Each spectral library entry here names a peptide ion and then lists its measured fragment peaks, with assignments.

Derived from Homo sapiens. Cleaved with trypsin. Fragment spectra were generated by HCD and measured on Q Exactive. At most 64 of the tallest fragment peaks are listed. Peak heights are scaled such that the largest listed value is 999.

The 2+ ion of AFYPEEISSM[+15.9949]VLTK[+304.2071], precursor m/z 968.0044
BEGIN PEAKS
> mz 102.055 intens 23 "Imm-E"
> mz 119.049 intens 31
> mz 120.081 intens 198 "Imm-F"
> mz 136.076 intens 626 "Imm-Y"
> mz 161.536 intens 34
> mz 191.118 intens 271 "a2"
> mz 197.128 intens 33 "internal-LT-H2O"
> mz 199.108 intens 290 "internal-PE-CO"
> mz 215.139 intens 37 "internal-LT"
> mz 219.113 intens 235 "b2"
> mz 227.102 intens 698 "internal-PE"
> mz 230.170 intens 65
> mz 232.177 intens 40
> mz 233.128 intens 52 "internal-YP-CO"
> mz 233.180 intens 60
> mz 235.074 intens 34 "internal-SM[+15.9949]"
> mz 241.081 intens 25 "internal-EE-H2O"
> mz 243.134 intens 24 "internal-EI"
> mz 259.092 intens 79 "internal-EE"
> mz 261.123 intens 63 "internal-YP"
> mz 305.214 intens 92 "cleaved tag"
> mz 312.155 intens 37
> mz 322.107 intens 57 "internal-SSM[+15.9949]"
> mz 328.149 intens 85
> mz 353.181 intens 23
> mz 354.165 intens 28 "internal-EEI-H2O"
> mz 356.145 intens 999 "internal-PEE"
> mz 372.176 intens 35 "internal-EEI"
> mz 373.172 intens 25
> mz 376.251 intens 29
> mz 388.287 intens 69
> mz 390.166 intens 69 "internal-YPE"
> mz 421.175 intens 44 "internal-SSM[+15.9949]V"
> mz 423.223 intens 30
> mz 427.182 intens 24
> mz 441.234 intens 118
> mz 450.315 intens 32
> mz 451.217 intens 24
> mz 451.320 intens 509 "y1"
> mz 469.229 intens 194 "internal-PEEI"
> mz 491.214 intens 44
> mz 519.209 intens 119 "internal-YPEE"
> mz 538.250 intens 27
> mz 551.364 intens 34
> mz 552.367 intens 559 "y2"
> mz 556.260 intens 37 "internal-PEEIS"
> mz 604.297 intens 58
> mz 606.377 intens 31
> mz 625.282 intens 35
> mz 664.447 intens 28
> mz 665.451 intens 450 "y3"
> mz 708.319 intens 26
> mz 726.328 intens 25
> mz 764.519 intens 188 "y4"
> mz 847.558 intens 82 "y5-CH4SO"
> mz 911.553 intens 29 "y5"
> mz 934.588 intens 130 "y6-CH4SO"
> mz 998.582 intens 29 "y6"
> mz 1003.608 intens 32
> mz 1020.613 intens 24
> mz 1021.621 intens 240 "y7-CH4SO"
> mz 1085.618 intens 73 "y7"
> mz 1134.704 intens 55 "y8-CH4SO"
> mz 1198.697 intens 25 "y8"
END PEAKS
Probability correct: 99%

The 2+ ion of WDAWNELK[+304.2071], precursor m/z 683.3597
BEGIN PEAKS
> mz 101.071 intens 30
> mz 102.055 intens 32 "Imm-E"
> mz 110.072 intens 161
> mz 120.081 intens 56
> mz 136.076 intens 79
> mz 155.081 intens 27
> mz 156.081 intens 45
> mz 158.097 intens 35
> mz 159.092 intens 999 "Imm-W"
> mz 169.076 intens 39
> mz 170.060 intens 172
> mz 175.119 intens 38
> mz 187.072 intens 25 "internal-DA"
> mz 187.086 intens 129
> mz 196.076 intens 26
> mz 202.086 intens 93
> mz 214.097 intens 95
> mz 216.097 intens 45 "internal-NE-CO"
> mz 226.082 intens 50 "internal-NE-H2O"
> mz 230.129 intens 108 "internal-AW-CO"
> mz 230.170 intens 85
> mz 232.177 intens 49
> mz 233.180 intens 71
> mz 244.093 intens 128 "internal-NE"
> mz 251.068 intens 48
> mz 256.108 intens 115
> mz 258.124 intens 125 "internal-AW"
> mz 274.118 intens 58 "a2"
> mz 283.122 intens 29
> mz 284.103 intens 129 "b2-H2O"
> mz 285.087 intens 301
> mz 300.149 intens 29
> mz 301.129 intens 76 "internal-WN"
> mz 302.113 intens 619 "b2"
> mz 305.214 intens 150 "cleaved tag"
> mz 310.118 intens 46
> mz 315.227 intens 47
> mz 327.145 intens 27
> mz 328.129 intens 153
> mz 338.112 intens 42
> mz 355.140 intens 40 "b3-H2O"
> mz 356.124 intens 129
> mz 372.167 intens 30 "internal-AWN"
> mz 373.150 intens 319 "b3"
> mz 385.150 intens 42
> mz 388.288 intens 84
> mz 396.118 intens 33
> mz 404.284 intens 24
> mz 413.146 intens 62
> mz 418.298 intens 32
> mz 430.174 intens 36 "internal-WNE"
> mz 442.170 intens 49
> mz 450.317 intens 52
> mz 451.320 intens 850 "y1"
> mz 514.207 intens 52
> mz 563.401 intens 27
> mz 564.404 intens 528 "y2"
> mz 662.342 intens 38
> mz 675.436 intens 86 "y3-H2O"
> mz 693.446 intens 208 "y3"
> mz 790.462 intens 54 "y4-NH3"
> mz 807.489 intens 246 "y4"
> mz 825.408 intens 34
> mz 993.569 intens 31 "y5"
END PEAKS
Probability correct: 99%

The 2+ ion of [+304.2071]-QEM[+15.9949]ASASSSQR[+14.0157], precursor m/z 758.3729
BEGIN PEAKS
> mz 116.071 intens 61
> mz 161.491 intens 77
> mz 172.108 intens 180 "y1-NH3"
> mz 189.127 intens 37
> mz 189.135 intens 303 "y1"
> mz 230.170 intens 140
> mz 232.177 intens 47
> mz 305.214 intens 80 "cleaved tag"
> mz 317.192 intens 42 "y2"
> mz 404.224 intens 84 "y3"
> mz 405.278 intens 117 "a1"
> mz 408.680 intens 45
> mz 433.273 intens 275 "b1"
> mz 476.316 intens 67
> mz 491.256 intens 79 "y4"
> mz 499.227 intens 38
> mz 534.321 intens 156 "a2"
> mz 561.261 intens 47 "y5-NH3"
> mz 562.316 intens 158 "b2"
> mz 586.256 intens 39
> mz 645.354 intens 74 "b3-CH4SO"
> mz 647.833 intens 57
> mz 649.327 intens 112 "y6"
> mz 683.355 intens 170
> mz 716.389 intens 42 "b4-CH4SO"
> mz 717.368 intens 38
> mz 717.864 intens 72
> mz 719.332 intens 36 "y7-NH3"
> mz 725.871 intens 38
> mz 726.374 intens 999 "precursor-CH4SO^2"
> mz 736.355 intens 74 "y7"
> mz 744.325 intens 88
> mz 750.856 intens 42
> mz 780.384 intens 37 "b4"
> mz 803.423 intens 40 "b5-CH4SO"
> mz 805.380 intens 106
> mz 807.396 intens 172 "y8"
> mz 874.459 intens 55 "b6-CH4SO"
> mz 890.432 intens 197 "y9-CH4SO"
> mz 961.487 intens 39 "b7-CH4SO"
> mz 1019.473 intens 155 "y10-CH4SO"
> mz 1148.528 intens 39
> mz 1205.550 intens 36
> mz 1210.571 intens 37
> mz 1220.566 intens 68
> mz 1222.573 intens 76
> mz 1263.587 intens 55
> mz 1273.585 intens 53
> mz 1274.578 intens 83
> mz 1276.585 intens 87
> mz 1277.594 intens 105
> mz 1278.602 intens 121
> mz 1279.600 intens 166
> mz 1290.611 intens 139
> mz 1291.606 intens 350
> mz 1292.606 intens 443
> mz 1295.619 intens 448
> mz 1296.624 intens 554
> mz 1320.591 intens 46
> mz 1323.605 intens 38
> mz 1355.605 intens 41
> mz 1356.603 intens 41
> mz 1359.611 intens 40
> mz 1360.617 intens 51
END PEAKS
Probability correct: 90%

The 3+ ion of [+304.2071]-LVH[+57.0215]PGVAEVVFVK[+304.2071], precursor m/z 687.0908
BEGIN PEAKS
> mz 110.072 intens 22 "Imm-H"
> mz 120.081 intens 97 "Imm-F"
> mz 136.076 intens 31
> mz 155.082 intens 51 "internal-PG"
> mz 167.093 intens 999
> mz 175.119 intens 49
> mz 201.087 intens 23 "internal-AE"
> mz 219.149 intens 35
> mz 226.155 intens 33
> mz 230.171 intens 68
> mz 233.181 intens 31
> mz 240.135 intens 27
> mz 254.150 intens 57 "internal-PGV"
> mz 292.141 intens 36 "internal-H[+57.0215]P"
> mz 294.157 intens 25 "internal-VH[+57.0215]"
> mz 300.156 intens 32 "internal-VAE"
> mz 305.214 intens 81 "cleaved tag"
> mz 321.210 intens 64
> mz 323.225 intens 17
> mz 325.187 intens 43 "internal-PGVA"
> mz 334.233 intens 41
> mz 342.230 intens 83
> mz 353.219 intens 19
> mz 355.726 intens 34
> mz 356.228 intens 556 "b3^2"
> mz 388.288 intens 28
> mz 390.304 intens 72 "a1"
> mz 404.754 intens 44 "b4^2"
> mz 408.225 intens 19
> mz 418.299 intens 351 "b1"
> mz 426.235 intens 18
> mz 432.763 intens 21
> mz 433.265 intens 339 "b5^2"
> mz 450.318 intens 17
> mz 451.320 intens 287 "y1"
> mz 454.230 intens 79 "internal-PGVAE"
> mz 468.802 intens 152
> mz 482.799 intens 219 "b6^2"
> mz 489.373 intens 57 "a2"
> mz 516.363 intens 38
> mz 517.367 intens 592 "b2"
> mz 518.318 intens 230 "b7^2"
> mz 525.301 intens 19
> mz 550.389 intens 165 "y2"
> mz 551.313 intens 19
> mz 553.297 intens 45 "internal-PGVAEV"
> mz 556.331 intens 19
> mz 568.842 intens 64
> mz 582.338 intens 27
> mz 582.839 intens 390 "b8^2"
> mz 618.376 intens 22
> mz 632.373 intens 110 "b9^2"
> mz 637.828 intens 17
> mz 652.368 intens 21
> mz 681.907 intens 30 "b10^2"
> mz 683.454 intens 67 "a3"
> mz 697.458 intens 174 "y3"
> mz 711.448 intens 91 "b3"
> mz 796.526 intens 83 "y4"
> mz 895.595 intens 21 "y5"
> mz 1164.672 intens 17 "b8"
> mz 1213.635 intens 19
> mz 1214.635 intens 28
> mz 1219.653 intens 28
END PEAKS
Probability correct: 90%

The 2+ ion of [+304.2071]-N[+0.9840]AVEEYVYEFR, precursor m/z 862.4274
BEGIN PEAKS
> mz 101.071 intens 195
> mz 102.055 intens 350 "Imm-E"
> mz 110.072 intens 488
> mz 112.087 intens 119 "Imm-R-NH3"
> mz 115.087 intens 112
> mz 116.071 intens 167
> mz 120.081 intens 726 "Imm-F"
> mz 136.076 intens 999 "Imm-Y"
> mz 148.097 intens 114
> mz 155.070 intens 112
> mz 158.092 intens 231 "y1-NH3"
> mz 159.092 intens 228
> mz 161.518 intens 113
> mz 166.053 intens 117
> mz 167.082 intens 124
> mz 169.133 intens 119
> mz 171.113 intens 112 "internal-AV"
> mz 175.119 intens 856 "y1"
> mz 187.071 intens 131
> mz 197.128 intens 132
> mz 201.124 intens 160
> mz 212.103 intens 188
> mz 215.139 intens 119
> mz 218.113 intens 122
> mz 230.170 intens 358
> mz 233.180 intens 201
> mz 235.144 intens 109
> mz 241.082 intens 112 "internal-EE-H2O"
> mz 244.093 intens 110
> mz 259.092 intens 119 "internal-EE"
> mz 287.143 intens 128
> mz 293.113 intens 124 "internal-EY"
> mz 305.161 intens 224 "y2-NH3"
> mz 305.214 intens 523 "cleaved tag"
> mz 322.187 intens 741 "y2"
> mz 323.225 intens 232
> mz 388.288 intens 169
> mz 418.298 intens 321
> mz 420.242 intens 374 "b1"
> mz 451.320 intens 780
> mz 463.283 intens 107 "a2"
> mz 491.278 intens 151 "b2"
> mz 517.757 intens 112
> mz 522.356 intens 155
> mz 543.129 intens 118
> mz 548.372 intens 214
> mz 590.347 intens 202 "b3"
> mz 651.308 intens 135
> mz 715.232 intens 116
> mz 719.387 intens 198 "b4"
> mz 741.252 intens 181
> mz 848.432 intens 433 "b5"
> mz 876.422 intens 280 "y6"
> mz 1005.467 intens 256 "y7"
> mz 1011.497 intens 187 "b6"
> mz 1134.510 intens 125 "y8"
> mz 1304.612 intens 619 "y10"
> mz 1545.679 intens 121
> mz 1546.691 intens 154
> mz 1560.847 intens 110
> mz 1561.850 intens 134
> mz 1562.706 intens 526
> mz 1568.723 intens 243
> mz 1569.729 intens 313
END PEAKS
Probability correct: 99%